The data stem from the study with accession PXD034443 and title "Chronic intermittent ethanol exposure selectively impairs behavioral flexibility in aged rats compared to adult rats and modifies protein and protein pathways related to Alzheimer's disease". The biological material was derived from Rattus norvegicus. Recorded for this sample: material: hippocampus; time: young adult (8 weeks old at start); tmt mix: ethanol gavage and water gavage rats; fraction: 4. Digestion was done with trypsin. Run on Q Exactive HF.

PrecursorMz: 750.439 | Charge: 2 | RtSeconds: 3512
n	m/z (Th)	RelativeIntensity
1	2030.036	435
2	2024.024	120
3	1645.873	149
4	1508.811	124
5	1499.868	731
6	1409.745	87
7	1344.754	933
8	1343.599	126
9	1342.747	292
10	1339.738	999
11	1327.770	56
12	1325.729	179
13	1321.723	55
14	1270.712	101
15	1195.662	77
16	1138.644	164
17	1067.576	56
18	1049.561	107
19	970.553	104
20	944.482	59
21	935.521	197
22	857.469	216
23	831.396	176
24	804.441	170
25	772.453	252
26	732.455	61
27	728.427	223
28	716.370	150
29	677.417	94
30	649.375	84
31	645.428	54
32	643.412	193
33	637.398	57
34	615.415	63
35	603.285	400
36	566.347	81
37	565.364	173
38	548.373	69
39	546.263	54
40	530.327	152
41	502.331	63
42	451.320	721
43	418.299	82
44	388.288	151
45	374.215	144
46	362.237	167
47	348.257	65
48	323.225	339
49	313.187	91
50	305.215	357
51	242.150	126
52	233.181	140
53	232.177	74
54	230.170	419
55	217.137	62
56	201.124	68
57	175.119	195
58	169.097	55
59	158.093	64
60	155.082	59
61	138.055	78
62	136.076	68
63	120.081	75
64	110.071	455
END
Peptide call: [TMTpro]-GPALEYNK[TMTpro]
Probability: 99%
Alternatives: none close
Theoretical neutral mass: 1498.8641 Da; Intensity explained: 33%; Neutral mass: 1498.863 Da; Residues whose order the peaks leave open: P2-A3
Peak identities: {"imm Y": 136.076, "tag ion": 305.215, "b1": 362.237, "y1": 451.320, "a3": 502.331, "b3": 530.327, "y2": 565.364, "a4": 615.415, "b4": 643.412, "y3": 728.427, "b5": 772.453, "y4": 857.469, "b6": 935.521, "y5": 970.553, "b7": 1049.561, "y7": 1138.644, "parent": 1499.868}